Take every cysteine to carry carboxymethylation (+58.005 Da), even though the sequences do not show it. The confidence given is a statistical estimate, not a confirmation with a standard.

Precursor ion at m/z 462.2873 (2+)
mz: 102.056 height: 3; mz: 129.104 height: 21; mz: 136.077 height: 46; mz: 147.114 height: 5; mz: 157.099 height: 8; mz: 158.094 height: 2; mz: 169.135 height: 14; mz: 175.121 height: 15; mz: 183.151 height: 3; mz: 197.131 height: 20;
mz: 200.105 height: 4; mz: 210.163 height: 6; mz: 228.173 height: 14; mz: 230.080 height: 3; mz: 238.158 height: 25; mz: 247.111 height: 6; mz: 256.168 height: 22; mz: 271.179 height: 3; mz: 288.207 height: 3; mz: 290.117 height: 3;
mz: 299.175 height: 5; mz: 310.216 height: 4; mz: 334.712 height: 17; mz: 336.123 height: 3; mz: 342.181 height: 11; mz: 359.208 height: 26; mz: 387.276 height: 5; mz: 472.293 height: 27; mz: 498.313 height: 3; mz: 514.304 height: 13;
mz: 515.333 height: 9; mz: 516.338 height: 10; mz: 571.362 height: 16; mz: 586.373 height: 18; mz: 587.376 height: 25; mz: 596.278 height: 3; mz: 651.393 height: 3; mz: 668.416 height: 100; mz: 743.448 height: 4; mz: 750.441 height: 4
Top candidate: AALVPSPLR, probability 0.55 / AALPVSPLR, probability 0.30
Observed mass: 922.560 Da
Explained peaks, assuming the first:
m/z 175.121: y1
m/z 288.207: y2
m/z 472.293: y4
m/z 668.416: y6
m/z 334.712: y6²⁺
m/z 256.168: b3
m/z 158.094: y1-NH3
m/z 271.179: y2-NH3
m/z 651.393: y6-NH3
m/z 238.158: b3-H2O
m/z 228.173: a3
m/z 169.135: VP-CO internal
m/z 197.131: VP internal
m/z 310.216: LVP internal

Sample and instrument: The sample was obtained from Sus scrofa. Vocal fold dECM made by NaCl lysis, nuclease and isopropanol washes, then cryomilling. Lysates run as a single stacking gel band, reduced with DTT, alkylated with iodoacetic acid, trypsin digested. Nano-LC C18 3 h gradient, Orbitrap Fusion, HCD top speed. Proteolytic enzyme: trypsin. Note that the instrument was Orbitrap Fusion.